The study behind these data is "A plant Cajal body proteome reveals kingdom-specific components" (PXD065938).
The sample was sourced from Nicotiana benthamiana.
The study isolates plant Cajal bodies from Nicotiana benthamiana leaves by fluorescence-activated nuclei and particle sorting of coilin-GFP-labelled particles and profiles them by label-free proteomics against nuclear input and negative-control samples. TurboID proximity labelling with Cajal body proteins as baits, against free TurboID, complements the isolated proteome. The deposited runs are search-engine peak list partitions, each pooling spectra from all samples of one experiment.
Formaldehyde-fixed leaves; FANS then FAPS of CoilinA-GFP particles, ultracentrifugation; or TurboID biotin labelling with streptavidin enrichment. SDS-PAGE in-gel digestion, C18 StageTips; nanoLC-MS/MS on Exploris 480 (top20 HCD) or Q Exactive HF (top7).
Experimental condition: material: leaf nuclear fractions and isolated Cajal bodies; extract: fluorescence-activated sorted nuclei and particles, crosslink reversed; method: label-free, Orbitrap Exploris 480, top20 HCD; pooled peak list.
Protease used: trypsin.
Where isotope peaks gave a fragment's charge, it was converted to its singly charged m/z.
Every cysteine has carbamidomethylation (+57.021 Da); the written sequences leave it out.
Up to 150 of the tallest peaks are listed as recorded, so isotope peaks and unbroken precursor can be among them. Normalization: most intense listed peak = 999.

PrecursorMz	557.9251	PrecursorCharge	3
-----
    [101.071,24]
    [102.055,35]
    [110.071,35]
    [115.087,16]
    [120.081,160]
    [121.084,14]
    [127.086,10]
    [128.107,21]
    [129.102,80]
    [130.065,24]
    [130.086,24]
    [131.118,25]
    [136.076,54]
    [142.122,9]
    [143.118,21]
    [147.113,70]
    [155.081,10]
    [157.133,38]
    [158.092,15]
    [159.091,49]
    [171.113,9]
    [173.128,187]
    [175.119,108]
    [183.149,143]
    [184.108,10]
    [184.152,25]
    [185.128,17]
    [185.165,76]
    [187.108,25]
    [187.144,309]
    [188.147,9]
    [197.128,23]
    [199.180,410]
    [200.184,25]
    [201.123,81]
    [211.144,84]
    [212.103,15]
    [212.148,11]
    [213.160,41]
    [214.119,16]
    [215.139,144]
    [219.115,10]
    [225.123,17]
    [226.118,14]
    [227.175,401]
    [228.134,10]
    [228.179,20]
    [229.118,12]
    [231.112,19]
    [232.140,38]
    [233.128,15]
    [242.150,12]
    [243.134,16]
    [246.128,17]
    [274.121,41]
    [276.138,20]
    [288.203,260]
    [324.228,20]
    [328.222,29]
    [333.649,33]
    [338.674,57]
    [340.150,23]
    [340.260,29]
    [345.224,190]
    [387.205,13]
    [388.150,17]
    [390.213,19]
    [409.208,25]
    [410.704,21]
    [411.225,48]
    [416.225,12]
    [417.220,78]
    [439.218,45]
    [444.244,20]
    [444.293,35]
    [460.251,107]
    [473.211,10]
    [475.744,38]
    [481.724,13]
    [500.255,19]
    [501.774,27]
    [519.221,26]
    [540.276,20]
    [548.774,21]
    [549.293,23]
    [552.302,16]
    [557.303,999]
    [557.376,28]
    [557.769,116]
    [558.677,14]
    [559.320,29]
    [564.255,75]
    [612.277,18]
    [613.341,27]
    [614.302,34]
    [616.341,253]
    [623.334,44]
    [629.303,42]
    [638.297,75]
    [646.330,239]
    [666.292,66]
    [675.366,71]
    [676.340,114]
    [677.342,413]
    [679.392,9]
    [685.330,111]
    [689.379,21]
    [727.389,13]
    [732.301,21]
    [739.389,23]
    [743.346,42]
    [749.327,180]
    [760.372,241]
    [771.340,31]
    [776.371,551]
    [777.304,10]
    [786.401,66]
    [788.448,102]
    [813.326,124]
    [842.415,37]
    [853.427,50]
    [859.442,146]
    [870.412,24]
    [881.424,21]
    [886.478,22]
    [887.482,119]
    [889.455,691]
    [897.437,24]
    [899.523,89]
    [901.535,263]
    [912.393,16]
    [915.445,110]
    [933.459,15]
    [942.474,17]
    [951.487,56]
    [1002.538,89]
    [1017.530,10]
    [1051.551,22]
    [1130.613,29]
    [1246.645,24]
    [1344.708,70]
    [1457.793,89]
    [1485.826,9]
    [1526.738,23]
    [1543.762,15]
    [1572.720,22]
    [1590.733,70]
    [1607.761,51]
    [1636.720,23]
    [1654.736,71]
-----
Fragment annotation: 175.119: y1; 288.203: y2; 345.224: y3; 460.251: y4; 646.330: y5; 760.372: y6; 859.442: y7; 276.138: b2; 519.221: b4; 666.292: b5; 333.649: b5++; 813.326: b6; 912.393: b7; 749.327: b12++; 158.092: y1-NH3; 629.303: y5-NH3; 743.346: y6-NH3; 842.415: y7-NH3; 942.474: y8-CH4SO; 638.297: a5; 102.055: imm. E; 120.081: imm. F; 159.091: imm. W; 121.084: imm. F isotope
Candidates: {"M(+15.99)KNEFM(+15.99)VNWDGLR": "high"}
Matched intensity: 20% | Order not shown by the fragments: M1-K2, N3-E4